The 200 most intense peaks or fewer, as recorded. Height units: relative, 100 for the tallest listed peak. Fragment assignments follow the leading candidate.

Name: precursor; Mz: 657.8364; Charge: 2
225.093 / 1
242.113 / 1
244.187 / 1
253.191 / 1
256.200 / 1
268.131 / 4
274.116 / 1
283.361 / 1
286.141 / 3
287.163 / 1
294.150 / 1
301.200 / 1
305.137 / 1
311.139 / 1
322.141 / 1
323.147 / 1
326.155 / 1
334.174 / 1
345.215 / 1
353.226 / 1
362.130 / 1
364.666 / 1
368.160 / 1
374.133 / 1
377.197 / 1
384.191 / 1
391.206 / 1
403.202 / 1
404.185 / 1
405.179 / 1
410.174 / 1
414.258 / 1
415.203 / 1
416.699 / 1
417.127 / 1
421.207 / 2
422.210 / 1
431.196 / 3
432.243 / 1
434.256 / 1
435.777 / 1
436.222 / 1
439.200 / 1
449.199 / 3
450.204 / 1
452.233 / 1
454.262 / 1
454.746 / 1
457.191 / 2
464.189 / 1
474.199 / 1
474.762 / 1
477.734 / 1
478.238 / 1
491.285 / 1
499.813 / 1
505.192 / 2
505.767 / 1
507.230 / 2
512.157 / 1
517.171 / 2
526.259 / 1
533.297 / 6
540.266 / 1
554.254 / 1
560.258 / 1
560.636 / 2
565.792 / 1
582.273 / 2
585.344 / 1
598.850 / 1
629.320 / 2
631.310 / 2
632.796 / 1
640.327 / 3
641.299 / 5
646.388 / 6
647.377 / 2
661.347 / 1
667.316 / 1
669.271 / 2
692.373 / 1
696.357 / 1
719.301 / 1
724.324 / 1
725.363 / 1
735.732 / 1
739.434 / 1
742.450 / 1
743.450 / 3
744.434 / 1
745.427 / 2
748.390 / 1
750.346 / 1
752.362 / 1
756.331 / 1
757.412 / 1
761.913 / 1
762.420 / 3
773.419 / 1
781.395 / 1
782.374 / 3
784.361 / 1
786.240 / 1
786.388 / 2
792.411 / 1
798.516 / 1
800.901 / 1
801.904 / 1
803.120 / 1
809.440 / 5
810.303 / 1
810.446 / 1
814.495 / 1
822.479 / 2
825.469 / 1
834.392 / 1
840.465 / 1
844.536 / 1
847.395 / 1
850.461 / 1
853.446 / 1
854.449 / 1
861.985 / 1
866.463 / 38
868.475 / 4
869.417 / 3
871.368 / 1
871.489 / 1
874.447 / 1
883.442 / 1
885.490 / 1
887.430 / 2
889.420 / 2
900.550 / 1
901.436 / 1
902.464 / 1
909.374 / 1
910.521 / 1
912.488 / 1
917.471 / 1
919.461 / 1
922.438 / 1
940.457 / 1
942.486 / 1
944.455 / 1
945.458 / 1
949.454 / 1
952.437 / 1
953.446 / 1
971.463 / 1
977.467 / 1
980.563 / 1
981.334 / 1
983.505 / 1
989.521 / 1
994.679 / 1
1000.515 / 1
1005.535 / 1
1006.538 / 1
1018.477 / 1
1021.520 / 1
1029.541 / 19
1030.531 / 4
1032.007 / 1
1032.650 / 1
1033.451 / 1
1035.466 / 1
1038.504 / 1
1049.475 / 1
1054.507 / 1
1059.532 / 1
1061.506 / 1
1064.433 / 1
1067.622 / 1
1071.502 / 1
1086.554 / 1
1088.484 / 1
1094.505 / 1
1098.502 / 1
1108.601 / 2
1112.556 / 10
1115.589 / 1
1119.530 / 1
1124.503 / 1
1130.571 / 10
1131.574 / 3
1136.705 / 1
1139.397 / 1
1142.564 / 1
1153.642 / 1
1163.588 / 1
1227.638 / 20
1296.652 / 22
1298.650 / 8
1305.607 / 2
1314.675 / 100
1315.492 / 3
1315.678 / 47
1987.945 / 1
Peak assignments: y8 (866.463) | y11 (1227.638) | y9 (1029.541) | y10-H2O (1112.556) | y10 (1130.571) | y6 (646.388) | y5 (533.297) | y7 (809.440) | b3-H2O (268.131) | y10 isotope (1131.574) | b4-H2O (431.196) | b3 (286.141) | b4 (449.199) | b7 (782.374) | a4 (421.207) | y7-NH3 (792.411) | y10 2+ (565.792) | b4 isotope (450.204) | internal TYG (322.141) | y7 isotope (810.446) | y3 (345.215) | y4 (432.243) | b9-H2O (952.437) | b10 (1071.502) | internal TYG isotope (323.147)
Candidates, best first:
1. SPTYGYITSTPK: 99%
Theoretical neutral mass: 1313.6503 Da
Mass error: +6.0 ppm
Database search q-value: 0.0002
Source protein: fructokinase (AM587_10015430, W2K2V3)
Protein positions: 70-81
Taxon: Phytophthora nicotianae

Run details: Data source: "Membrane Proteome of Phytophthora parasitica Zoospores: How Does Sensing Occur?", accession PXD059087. The sample was taken from Phytophthora nicotianae. The study asks which membrane proteins of Phytophthora parasitica zoospores could mediate environmental sensing, and whether they are polarized between flagella and cell body. Flagella and cell bodies were separated by vortexing, enriched for membrane proteins, gel-fractionated into bands and analysed by label-free LC-MS/MS in four biological replicates per fraction. Experimental condition: material: zoospore flagella membrane fraction; time: zoospore stage; medium: V8 liquid medium, then 2% water agar for 7 days, zoospores released in water; extract: membrane-enriched (Mem-PER), SDS-PAGE gel band in-gel tryptic digest. Digestion: trypsin. Instrument: timsTOF Pro.